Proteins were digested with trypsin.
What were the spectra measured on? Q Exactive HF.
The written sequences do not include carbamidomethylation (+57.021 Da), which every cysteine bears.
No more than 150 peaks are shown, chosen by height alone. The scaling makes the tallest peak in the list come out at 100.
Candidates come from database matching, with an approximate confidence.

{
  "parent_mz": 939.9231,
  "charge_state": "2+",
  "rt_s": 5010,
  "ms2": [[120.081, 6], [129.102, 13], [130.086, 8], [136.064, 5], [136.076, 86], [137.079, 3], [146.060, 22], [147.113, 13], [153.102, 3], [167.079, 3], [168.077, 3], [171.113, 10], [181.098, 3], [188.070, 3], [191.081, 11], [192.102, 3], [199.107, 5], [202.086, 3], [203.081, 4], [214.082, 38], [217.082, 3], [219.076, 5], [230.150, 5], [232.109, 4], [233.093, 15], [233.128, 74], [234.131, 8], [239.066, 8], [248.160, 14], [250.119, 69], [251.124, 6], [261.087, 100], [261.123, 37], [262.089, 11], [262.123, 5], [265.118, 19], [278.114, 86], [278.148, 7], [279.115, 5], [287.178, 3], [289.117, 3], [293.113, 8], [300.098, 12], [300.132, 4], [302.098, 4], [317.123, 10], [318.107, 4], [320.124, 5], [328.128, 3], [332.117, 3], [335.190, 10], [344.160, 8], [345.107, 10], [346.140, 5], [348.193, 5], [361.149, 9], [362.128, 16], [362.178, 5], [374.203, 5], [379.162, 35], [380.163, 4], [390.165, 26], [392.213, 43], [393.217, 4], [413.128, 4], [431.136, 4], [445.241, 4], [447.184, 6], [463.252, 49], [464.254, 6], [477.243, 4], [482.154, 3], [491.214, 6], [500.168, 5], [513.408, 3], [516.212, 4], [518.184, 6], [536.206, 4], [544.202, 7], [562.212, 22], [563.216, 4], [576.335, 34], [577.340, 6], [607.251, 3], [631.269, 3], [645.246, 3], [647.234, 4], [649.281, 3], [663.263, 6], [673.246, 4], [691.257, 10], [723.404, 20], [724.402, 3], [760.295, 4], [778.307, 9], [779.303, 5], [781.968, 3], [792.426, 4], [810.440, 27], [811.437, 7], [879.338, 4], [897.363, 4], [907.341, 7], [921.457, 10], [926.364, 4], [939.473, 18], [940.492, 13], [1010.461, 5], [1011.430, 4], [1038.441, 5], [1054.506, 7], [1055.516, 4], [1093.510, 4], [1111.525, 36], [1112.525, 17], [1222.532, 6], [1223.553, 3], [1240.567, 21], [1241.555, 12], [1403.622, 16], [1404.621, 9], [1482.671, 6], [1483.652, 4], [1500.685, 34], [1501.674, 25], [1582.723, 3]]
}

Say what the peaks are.
y1 +K	147.113
y2 +T	248.160
y3 +S	335.190
y4 +G	392.213
y5 +A	463.252
y6 +L	576.335
y7 +F	723.404
y8 +S	810.440
y10 +DE	1054.506
y11 +G	1111.525
y12 +E	1240.567
y13 +Y	1403.622
y14 +P	1500.685
b2 +NY	278.114
b3 +T	379.162
y1-H2O	129.102
y1-NH3	130.086
y2-H2O	230.150
y4-H2O	374.203
y5-H2O	445.241
y8-H2O	792.426
y11-H2O	1093.510
y12-NH3	1223.553
y14-H2O	1482.671
y14-NH3	1483.652
b2-NH3	261.087
b3-H2O	361.149
a2	250.119
internal TP-CO	171.113
internal TP-H2O	181.098
internal TP	199.107
internal ES	217.082
internal PY-CO	233.128
internal PY	261.123
internal YT	265.118
internal YE	293.113
internal EGD	302.098
internal SFL	348.193
internal PYE	390.165
internal PYEG	447.184
internal TPYE	491.214
internal PYEGD	562.212
internal PYEGDE	691.257
imm F	120.081
imm Y	136.076
imm Y M+1	137.079
internal PY-CO M+1	234.131
a2 M+1	251.124
b2-NH3 M+1	262.089
internal PY M+1	262.123
b2 M+1	279.115
b3 M+1	380.163
y4 M+1	393.217
y5 M+1	464.254
internal PYEGD M+1	563.216
y6 M+1	577.340
y7 M+1	724.402
y8 M+1	811.437
y10 M+1	1055.516
y11 M+1	1112.525
y13 M+1	1404.621

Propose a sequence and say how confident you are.
- NYTPYEGDESFLAGSTK: 99%

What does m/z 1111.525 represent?
Peak m/z 1111.525 -> y11: the last 11 residues (GDESFLAGSTK), charge 1+.

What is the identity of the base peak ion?
At m/z 261.087 the ion is b2-NH3, which denotes the first 2 residues (NY), charge 1+ after loss of ammonia.

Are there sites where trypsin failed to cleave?
No, none.

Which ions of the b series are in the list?
b2 and b3.